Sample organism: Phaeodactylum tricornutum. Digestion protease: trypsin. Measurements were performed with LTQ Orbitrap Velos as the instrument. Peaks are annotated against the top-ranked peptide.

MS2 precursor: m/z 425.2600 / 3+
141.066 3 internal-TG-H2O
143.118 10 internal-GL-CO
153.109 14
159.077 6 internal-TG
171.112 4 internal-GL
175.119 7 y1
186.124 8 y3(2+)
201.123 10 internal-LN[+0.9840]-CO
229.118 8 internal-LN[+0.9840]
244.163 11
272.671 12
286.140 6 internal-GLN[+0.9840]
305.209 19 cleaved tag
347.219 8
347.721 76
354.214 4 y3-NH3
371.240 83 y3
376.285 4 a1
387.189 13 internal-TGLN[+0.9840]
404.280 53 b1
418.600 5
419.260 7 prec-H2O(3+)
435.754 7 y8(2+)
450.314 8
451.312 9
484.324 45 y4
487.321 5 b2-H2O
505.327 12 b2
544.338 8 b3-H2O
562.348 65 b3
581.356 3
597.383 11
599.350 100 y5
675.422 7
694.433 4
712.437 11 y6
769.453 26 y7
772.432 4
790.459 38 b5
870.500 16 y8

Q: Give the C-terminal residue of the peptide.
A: Residue: arginine (R).

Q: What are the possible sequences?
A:
1) [+304.2054]-VTGLN[+0.9840]LPVR (confident)

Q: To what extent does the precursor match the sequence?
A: Referenced to the computed m/z of 425.2642, the error is -9.9 ppm.

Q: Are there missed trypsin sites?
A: None present.